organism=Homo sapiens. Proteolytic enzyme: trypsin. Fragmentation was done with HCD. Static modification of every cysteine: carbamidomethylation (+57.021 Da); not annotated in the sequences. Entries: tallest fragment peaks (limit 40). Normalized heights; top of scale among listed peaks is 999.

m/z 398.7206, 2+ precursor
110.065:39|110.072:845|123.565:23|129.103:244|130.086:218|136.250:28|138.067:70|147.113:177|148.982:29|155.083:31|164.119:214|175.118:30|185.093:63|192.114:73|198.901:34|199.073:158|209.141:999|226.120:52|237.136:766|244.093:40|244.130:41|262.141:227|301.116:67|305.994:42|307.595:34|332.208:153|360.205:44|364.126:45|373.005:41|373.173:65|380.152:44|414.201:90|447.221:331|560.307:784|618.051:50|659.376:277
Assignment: HVLGQDK, probability 0.99
PTMs: none | Elemental formula: C34H57N11O11 | Calculated mass: 795.4239 Da | Error: +3.4 ppm | Bonds covered: 5 of 6 | Protein match: Protein-arginine deiminase type-3 (PADI3, Q9ULW8) | Residues: 228-234 | Species: Homo sapiens | Order not shown by the fragments: G4-Q5
Interpreted peaks: 110.07 (immonium H) | 129.10 (y1-H2O) | 130.09 (y1-NH3) | 147.11 (y1) | 209.14 (a2) | 237.14 (b2) | 244.09 (internal-QD) | 244.13 (y2-H2O) | 262.14 (y2) | 301.12 (internal-GQD) | 332.21 (b3-H2O) | 373.17 (y3-NH3) | 414.20 (internal-LGQD) | 447.22 (y4) | 560.31 (y5) | 659.38 (y6)